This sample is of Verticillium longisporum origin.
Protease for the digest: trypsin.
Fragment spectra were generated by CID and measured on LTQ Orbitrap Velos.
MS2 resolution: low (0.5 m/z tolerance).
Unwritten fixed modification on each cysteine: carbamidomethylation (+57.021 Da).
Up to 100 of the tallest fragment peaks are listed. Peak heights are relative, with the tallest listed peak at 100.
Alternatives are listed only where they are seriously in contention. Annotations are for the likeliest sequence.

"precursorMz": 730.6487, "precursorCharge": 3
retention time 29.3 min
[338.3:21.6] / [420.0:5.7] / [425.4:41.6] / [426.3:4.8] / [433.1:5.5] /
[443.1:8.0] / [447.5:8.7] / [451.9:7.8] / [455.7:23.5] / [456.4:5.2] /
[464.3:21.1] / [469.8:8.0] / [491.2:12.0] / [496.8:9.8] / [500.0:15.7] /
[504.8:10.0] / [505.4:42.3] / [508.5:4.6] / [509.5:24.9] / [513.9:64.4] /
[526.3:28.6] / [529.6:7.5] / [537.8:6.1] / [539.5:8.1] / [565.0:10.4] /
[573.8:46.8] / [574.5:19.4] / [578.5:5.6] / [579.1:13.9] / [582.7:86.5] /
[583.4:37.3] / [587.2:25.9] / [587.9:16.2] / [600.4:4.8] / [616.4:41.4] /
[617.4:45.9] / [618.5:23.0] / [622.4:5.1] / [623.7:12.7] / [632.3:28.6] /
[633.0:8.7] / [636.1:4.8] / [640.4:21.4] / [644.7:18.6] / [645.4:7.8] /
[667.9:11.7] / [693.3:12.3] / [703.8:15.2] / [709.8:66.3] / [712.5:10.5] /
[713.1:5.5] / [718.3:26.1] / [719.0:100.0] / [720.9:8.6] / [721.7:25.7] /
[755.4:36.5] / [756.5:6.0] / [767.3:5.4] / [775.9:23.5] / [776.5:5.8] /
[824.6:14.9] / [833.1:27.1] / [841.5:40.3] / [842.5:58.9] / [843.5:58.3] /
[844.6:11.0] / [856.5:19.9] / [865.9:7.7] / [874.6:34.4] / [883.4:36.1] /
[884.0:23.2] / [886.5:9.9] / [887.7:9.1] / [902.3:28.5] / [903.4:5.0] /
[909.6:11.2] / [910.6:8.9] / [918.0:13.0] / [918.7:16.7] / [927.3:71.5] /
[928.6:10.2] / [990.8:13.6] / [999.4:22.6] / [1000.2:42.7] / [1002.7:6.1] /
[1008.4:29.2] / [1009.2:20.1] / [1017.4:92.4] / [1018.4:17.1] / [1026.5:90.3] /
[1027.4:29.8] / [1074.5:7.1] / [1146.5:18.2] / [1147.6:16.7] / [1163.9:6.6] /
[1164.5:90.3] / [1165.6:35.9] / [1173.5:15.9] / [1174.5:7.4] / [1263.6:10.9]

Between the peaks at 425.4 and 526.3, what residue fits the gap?
Observed 100.9, residue mass 101.0, matched to threonine (T).

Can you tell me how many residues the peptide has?
Peptide length = 19 residues.

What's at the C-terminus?
Residue: arginine (R).

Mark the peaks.
338.3 -> y2 +YR; 425.4 -> y3 +S; 526.3 -> y4 +T; 640.4 -> y5 +N; 755.4 -> y6 +D; 902.3 -> y7 +M(ox); 451.9 -> y7²⁺; 1017.4 -> y8 +D; 1164.5 -> y9 +F; 582.7 -> y9²⁺; 1263.6 -> y10 +V; 632.3 -> y10²⁺; 667.9 -> y11²⁺ +A; 693.3 -> b7; 856.5 -> b8 +Y; 464.3 -> b9²⁺ +A; 1026.5 -> b10 +V; 513.9 -> b10²⁺; 1173.5 -> b11 +F; 587.2 -> b11²⁺; 718.3 -> b13²⁺ +DM(ox); 775.9 -> b14²⁺ +D; 833.1 -> b15²⁺ +N; 883.4 -> b16²⁺ +T; 1008.4 -> b18²⁺ +SY; 622.4 -> y5-H2O; 504.8 -> b10-H2O²⁺; 918.0 -> b17-H2O²⁺; 927.3 -> b17²⁺ or b9; 999.4 -> y8-H2O or b18-H2O²⁺; 426.3 -> y3 isotope; 756.5 -> y6 isotope; 903.4 -> y7 isotope; 1018.4 -> y8 isotope; 1027.4 -> b10 isotope; 1165.6 -> y9 isotope; 1174.5 -> b11 isotope

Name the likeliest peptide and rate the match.
  ANAHQGNYAVFDM(ox)DNTSYR - almost certain, 99%

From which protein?
Phosphorylcholine phosphatase (BN1708_003066, A0A0G4L746), residues 82 to 100 (shared; other genes: 4).

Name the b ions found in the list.
b7, b8, b9, b10, b11, b13, b14, b15, b16 and b18.

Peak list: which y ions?
y2, y3, y4, y5, y6, y7, y8, y9, y10 and y11.